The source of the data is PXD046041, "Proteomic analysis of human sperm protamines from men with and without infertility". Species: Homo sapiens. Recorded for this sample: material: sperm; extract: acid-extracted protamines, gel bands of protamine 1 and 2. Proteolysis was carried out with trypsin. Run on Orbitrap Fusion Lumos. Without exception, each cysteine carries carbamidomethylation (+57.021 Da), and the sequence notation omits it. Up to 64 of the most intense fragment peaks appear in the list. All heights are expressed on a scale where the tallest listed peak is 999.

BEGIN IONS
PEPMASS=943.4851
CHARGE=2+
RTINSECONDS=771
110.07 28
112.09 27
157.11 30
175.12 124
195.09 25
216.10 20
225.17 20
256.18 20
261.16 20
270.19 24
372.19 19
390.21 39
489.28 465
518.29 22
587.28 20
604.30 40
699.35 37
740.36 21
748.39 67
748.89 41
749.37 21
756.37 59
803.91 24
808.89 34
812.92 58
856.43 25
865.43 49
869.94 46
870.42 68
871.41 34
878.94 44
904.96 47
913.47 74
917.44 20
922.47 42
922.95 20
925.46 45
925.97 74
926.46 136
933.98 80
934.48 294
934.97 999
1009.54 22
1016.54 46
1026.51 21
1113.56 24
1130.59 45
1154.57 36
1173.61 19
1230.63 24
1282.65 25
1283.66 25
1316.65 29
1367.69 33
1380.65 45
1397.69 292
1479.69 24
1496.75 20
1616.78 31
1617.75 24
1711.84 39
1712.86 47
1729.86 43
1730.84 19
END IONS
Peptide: RLHYGENGVQKDVSQR
Estimated confidence: very strong
Precursor mass error: +0.1 ppm
Share of listed intensity explained: 75%
Cleavages seen: 12 of 15
Protein's organism: Homo sapiens
Precursor neutral mass: 1884.956 Da
Residues whose order the peaks leave open: G5-E6, G8-V9, S14-Q15
Interpreted peaks: 934.97 -> p-17^2+, 489.28 -> y4, 934.48 -> p-18^2+, 1397.69 -> b12, 175.12 -> y1, 870.42 -> b7, 756.37 -> b6, 865.43 -> y15^2+, 1712.86 -> y15-17, 1016.54 -> y9, 1130.59 -> y10, 1380.65 -> b12-17, 1729.86 -> y15, 748.89 -> b13^2+, 604.30 -> y5, 1711.84 -> b15, 390.21 -> y3, 699.35 -> b12^2+, 1154.57 -> b10, 808.89 -> y14^2+, 1616.78 -> y14, 157.11 -> y1-18, 1316.65 -> y12, 110.07 -> immonium H, 112.09 -> immonium R-17, 856.43 -> b15^2+, 1282.65 -> b11, 1283.66 -> b11 M+1, 1113.56 -> y10-17, 270.19 -> b2, 1479.69 -> y13, 1026.51 -> b9, 740.36 -> y13^2+, 1496.75 -> b13, 216.10 -> internal-SQ, 587.28 -> y5-17, 372.19 -> internal-QKD